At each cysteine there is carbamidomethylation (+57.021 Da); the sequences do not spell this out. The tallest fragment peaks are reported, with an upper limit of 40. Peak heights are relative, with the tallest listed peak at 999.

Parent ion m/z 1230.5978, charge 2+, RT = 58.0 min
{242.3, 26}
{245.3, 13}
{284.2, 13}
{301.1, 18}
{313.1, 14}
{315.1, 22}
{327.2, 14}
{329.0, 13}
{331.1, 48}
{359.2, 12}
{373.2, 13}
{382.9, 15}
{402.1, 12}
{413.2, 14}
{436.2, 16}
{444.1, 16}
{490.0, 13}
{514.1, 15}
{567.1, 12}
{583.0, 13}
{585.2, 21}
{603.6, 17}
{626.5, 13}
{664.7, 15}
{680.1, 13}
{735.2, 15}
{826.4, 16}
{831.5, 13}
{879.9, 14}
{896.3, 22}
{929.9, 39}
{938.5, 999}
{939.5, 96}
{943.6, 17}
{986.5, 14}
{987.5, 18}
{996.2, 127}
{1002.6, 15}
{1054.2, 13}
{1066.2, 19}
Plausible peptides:
* ALGIDDPAYGEYLGEFFAAERR	90%
Monoisotopic mass: 2459.1757 Da
Precursor mass error: +2.2 ppm
Matched intensity: 66%
Cleavages seen: 5 of 21
Protein match: Phosphoserine phosphatase (serB, P94512)
Protein's organism: Bacillus subtilis
Measured neutral mass: 2459.181 Da
Order not fixed by the main ion series: A1-G3, I4-D5, P7-E15, F16-E20
Peak labels:
242.3	b3
331.1	y2
896.3	y7
938.5	y16^2+
996.2	y17^2+

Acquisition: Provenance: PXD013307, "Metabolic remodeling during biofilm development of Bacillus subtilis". The sample material stems from Bacillus subtilis subsp. subtilis NCIB 3610 = ATCC 6051 = DSM 10. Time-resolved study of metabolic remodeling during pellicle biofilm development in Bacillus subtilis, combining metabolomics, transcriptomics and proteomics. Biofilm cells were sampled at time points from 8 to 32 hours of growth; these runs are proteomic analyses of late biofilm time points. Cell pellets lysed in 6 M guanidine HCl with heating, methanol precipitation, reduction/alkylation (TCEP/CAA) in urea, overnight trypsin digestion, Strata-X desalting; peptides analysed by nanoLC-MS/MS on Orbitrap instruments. The sample: strain: NCIB 3610; material: pellicle biofilm cells; time: 28 h. For digestion, trypsin was used. Ions fragmented via HCD. Fragment masses are of low resolution, good to about 0.5 m/z.